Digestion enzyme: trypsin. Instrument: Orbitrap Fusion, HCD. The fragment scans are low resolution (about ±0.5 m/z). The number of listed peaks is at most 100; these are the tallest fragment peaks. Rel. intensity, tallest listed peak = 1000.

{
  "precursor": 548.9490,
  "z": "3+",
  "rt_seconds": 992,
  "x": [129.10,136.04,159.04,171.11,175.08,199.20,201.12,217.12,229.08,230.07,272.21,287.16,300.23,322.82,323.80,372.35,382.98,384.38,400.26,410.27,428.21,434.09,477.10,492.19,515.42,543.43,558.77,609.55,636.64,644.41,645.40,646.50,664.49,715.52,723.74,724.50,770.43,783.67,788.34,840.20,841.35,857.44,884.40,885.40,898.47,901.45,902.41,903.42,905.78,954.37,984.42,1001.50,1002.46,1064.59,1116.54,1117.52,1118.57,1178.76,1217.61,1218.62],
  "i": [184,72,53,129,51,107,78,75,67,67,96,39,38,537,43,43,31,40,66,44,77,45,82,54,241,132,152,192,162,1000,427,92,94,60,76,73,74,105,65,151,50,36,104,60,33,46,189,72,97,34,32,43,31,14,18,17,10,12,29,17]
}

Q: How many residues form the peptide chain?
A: Peptide length = 15 residues.

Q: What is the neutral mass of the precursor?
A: Applying (m/z − 1.00728) × 3 yields 1643.825 Da.

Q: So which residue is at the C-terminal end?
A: Lysine, K.

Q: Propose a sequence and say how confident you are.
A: EVAQDCTKAVELNPK, probability 90%

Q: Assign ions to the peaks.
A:
* 129.10 = y1-H2O
* 201.12 = a2
* 229.08 = b2
* 272.21 = a3 or b5++
* 300.23 = b3
* 410.27 = b4-H2O
* 428.21 = b4
* 609.55 = y11++
* 644.41 = b12++
* 664.49 = y12-H2O++
* 770.43 = y7
* 857.44 = b8-H2O
* 898.47 = y8
* 1217.61 = y11
* 1218.62 = y11 isotope

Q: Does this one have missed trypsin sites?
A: Missed cleavages: 1; C-terminal to K8.

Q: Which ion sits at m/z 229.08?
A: m/z 229.08 is labelled b2, which refers to the first 2 residues (EV), charge 1+.